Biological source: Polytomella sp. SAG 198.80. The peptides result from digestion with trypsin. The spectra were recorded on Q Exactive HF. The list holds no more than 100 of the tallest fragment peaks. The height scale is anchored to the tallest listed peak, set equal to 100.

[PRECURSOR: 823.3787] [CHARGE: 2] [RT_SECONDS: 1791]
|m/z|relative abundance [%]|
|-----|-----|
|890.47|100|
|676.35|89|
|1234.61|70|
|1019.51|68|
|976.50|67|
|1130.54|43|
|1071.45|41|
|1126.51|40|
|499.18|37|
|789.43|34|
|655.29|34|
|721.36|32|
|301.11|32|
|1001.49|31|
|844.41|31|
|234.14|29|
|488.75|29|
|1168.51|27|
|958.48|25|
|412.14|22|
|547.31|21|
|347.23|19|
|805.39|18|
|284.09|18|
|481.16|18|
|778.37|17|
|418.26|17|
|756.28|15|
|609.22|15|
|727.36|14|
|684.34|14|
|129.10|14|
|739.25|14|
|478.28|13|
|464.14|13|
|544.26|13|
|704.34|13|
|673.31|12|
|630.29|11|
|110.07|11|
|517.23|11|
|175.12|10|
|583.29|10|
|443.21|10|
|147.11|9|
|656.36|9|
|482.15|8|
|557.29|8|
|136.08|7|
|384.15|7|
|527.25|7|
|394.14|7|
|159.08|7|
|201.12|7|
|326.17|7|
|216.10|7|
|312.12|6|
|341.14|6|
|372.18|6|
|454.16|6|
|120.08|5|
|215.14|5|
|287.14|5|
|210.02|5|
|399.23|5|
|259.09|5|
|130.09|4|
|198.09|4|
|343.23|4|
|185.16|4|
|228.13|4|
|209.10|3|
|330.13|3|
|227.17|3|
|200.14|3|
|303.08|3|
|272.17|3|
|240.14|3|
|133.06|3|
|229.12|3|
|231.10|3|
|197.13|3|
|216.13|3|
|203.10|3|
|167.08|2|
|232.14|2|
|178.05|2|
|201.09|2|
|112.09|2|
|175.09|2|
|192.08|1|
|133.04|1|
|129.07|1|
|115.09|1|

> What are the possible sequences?
(pyro)-QGDQSQETIEEAISK (prob. 0.99)

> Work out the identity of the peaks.
m/z 129.10: y1-H2O
m/z 130.09: y1-NH3
m/z 147.11: y1
m/z 197.13: TI-H2O internal
m/z 198.09: QS-H2O internal
m/z 201.09: EA internal
m/z 201.12: IS internal
m/z 203.10: ET-CO internal
m/z 215.14: TI internal
m/z 216.10: QS internal
m/z 216.13: y2-H2O
m/z 231.10: ET internal
m/z 234.14: y2
m/z 259.09: EE internal
m/z 284.09: b3
m/z 301.11: GDQ internal
m/z 312.12: EEA-H2O internal
m/z 330.13: EEA internal
m/z 347.23: y3
m/z 372.18: IEE internal
m/z 394.14: b4-H2O
m/z 412.14: b4
m/z 418.26: y4
m/z 481.16: b5-H2O
m/z 482.15: b5-NH3
m/z 499.18: b5
m/z 547.31: y5
m/z 676.35: y6
m/z 739.25: b7-NH3
m/z 756.28: b7
m/z 789.43: y7
m/z 890.47: y8
m/z 1019.51: y9
m/z 1234.61: y11

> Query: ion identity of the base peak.
That's y8 at m/z 890.47, in other words the last 8 residues (TIEEAISK), charge 1+.

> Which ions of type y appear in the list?
y1, y2, y3, y4, y5, y6, y7, y8, y9 and y11.

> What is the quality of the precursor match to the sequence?
The error is -3.1 ppm, given a calculated m/z of 823.3812.

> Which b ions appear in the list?
b3, b4, b5 and b7.